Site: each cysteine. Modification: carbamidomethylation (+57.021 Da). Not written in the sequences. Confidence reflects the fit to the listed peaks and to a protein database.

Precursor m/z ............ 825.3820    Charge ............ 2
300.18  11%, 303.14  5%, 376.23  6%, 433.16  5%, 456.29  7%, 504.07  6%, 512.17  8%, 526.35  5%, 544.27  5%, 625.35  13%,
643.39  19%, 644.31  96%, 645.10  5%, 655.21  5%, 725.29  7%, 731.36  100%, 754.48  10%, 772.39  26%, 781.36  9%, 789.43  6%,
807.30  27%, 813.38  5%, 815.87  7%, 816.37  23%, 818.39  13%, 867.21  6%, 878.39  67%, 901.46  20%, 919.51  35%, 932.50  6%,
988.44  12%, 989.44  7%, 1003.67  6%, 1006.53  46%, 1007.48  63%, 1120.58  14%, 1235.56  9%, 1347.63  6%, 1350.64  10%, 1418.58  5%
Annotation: 303.14 y3 | 644.31 y6 | 731.36 y7 | 878.39 y8 | 1007.48 y9 | 1120.58 y10 | 1235.56 y11 | 1350.64 y12 | 725.29 y13^2 | 300.18 b3 | 643.39 b6 | 772.39 b7 | 919.51 b8 | 1006.53 b9 | 1347.63 b12 | 1418.58 b13 | 512.17 b5-H2O | 625.35 b6-H2O | 754.48 b7-H2O | 901.46 b8-H2O | 988.44 b9-H2O | 816.37 precursor-H2O^2
Peptide candidates: {"SLVDDIEFSPEDAGR": 0.99}
Modifications: none
Monoisotopic mass: 1648.7580 Da
Explained intensity: 82%
Cleavages seen: 10 of 14
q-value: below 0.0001
From protein: 2-isopropylmalate synthase (AB1Y20_001976, A0AB34J9P6)
Organism: Prymnesium parvum
Measured neutral mass: 1648.749 Da
Order not shown by the fragments: S1-L2, P10-D12, G14-R15

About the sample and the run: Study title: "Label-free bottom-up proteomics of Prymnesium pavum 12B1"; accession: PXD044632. This sample is of Prymnesium parvum origin. Sample details: strain: 12B1; material: lyophilized cell pellet; extract: tryptic peptides (urea/SDS lysate). Proteolytic enzyme: trypsin. The peptide ions were fragmented by CID; the mass spectrometer was Orbitrap Fusion. Fragment masses are of low resolution, good to about 0.5 m/z.